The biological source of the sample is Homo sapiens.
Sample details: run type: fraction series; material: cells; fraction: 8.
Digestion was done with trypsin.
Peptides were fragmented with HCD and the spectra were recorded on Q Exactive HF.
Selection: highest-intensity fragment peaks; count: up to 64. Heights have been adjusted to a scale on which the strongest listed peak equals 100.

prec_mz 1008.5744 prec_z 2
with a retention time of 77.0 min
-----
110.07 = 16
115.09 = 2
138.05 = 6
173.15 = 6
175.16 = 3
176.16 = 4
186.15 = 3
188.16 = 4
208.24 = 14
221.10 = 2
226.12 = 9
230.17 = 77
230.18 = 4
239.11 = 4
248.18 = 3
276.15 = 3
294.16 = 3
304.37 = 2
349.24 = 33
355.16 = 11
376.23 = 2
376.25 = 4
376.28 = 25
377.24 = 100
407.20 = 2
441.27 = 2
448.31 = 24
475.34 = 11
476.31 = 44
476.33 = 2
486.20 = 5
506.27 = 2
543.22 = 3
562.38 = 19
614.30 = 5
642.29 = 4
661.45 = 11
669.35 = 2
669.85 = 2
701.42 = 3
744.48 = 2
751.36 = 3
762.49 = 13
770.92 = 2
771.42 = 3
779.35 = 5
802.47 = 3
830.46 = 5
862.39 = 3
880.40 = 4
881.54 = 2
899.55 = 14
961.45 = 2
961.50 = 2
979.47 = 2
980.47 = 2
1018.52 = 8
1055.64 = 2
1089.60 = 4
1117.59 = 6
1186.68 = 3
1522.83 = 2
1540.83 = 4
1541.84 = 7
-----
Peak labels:
mz,ion
376.28,y_1 +K[TMT6plex]
475.34,y_2 +V
562.38,y_3 +S
661.45,y_4 +V
762.49,y_5 +T
899.55,y_6 +H
1055.64,y_8 +GV
1186.68,y_9 +M
1540.83,y_12 +PQE
770.92,y_12^2
377.24,b_1 +[TMT6plex]-F
476.31,b_2 +V
701.42,b_4 +PQ
830.46,b_5 +E
961.50,b_6 +M
1018.52,b_7 +G
1117.59,b_8 +V
744.48,y_5-H2O
881.54,y_6-H2O
1522.83,y_12-H2O
669.35,b_10-H2O^2
349.24,a_1
448.31,a_2
802.47,a_5
1089.60,a_8
221.10,HT-H2O internal
226.12,PQ internal
239.11,HT internal
294.16,GVH internal
355.16,PQE internal
486.20,PQEM internal
543.22,PQEMG internal
642.29,PQEMGV internal
110.07,Imm-H
230.17,whole tag
669.85,b_10-H2O^2 M+1
771.42,y_12^2 M+1
1541.84,y_12 M+1
Peptide candidates:
  [TMT6plex]-FVPQEMGVHTVSVK[TMT6plex]	0.99
Modified residues: a TMT 6/10/11-plex tag on the N-terminus and a TMT 6/10/11-plex tag on K14
Elemental formula: C86[13C]8H152N20[15N]2O24S
Theoretical neutral mass: 2015.1280 Da
Precursor error: +3.1 ppm
Intensity explained: 84%
Cleavages seen: 12 of 13
Protein: Filamin-B (FLNB, O75369)
Location: 2157-2170
Protein's organism: Homo sapiens